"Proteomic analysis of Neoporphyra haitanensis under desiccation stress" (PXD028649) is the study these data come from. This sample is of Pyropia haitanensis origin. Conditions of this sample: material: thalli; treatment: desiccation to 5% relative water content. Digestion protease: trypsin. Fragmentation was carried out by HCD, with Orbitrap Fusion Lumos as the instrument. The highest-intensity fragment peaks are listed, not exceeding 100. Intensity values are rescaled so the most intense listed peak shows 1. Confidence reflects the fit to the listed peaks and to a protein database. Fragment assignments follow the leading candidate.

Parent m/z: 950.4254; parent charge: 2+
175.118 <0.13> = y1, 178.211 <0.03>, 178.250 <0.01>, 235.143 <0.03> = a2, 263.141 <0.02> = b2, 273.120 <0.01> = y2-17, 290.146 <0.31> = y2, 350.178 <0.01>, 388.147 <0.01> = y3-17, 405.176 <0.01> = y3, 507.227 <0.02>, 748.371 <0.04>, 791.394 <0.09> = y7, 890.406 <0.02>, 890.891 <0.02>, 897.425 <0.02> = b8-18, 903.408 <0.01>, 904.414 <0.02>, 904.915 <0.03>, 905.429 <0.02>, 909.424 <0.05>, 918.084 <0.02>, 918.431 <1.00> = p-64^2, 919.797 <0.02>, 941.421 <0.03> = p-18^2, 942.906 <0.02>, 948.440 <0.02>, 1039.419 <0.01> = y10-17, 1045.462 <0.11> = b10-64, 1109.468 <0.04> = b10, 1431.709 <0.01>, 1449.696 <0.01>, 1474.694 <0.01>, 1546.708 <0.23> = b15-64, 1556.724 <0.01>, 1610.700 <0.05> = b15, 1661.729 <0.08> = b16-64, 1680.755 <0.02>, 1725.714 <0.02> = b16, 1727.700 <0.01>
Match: YVSYAM(ox)IAGDSSVLDDR, carrying a sodium ion in place of a proton (+21.982 Da) at an undetermined site [tentative, 40%]
Observed mass: 1898.836 Da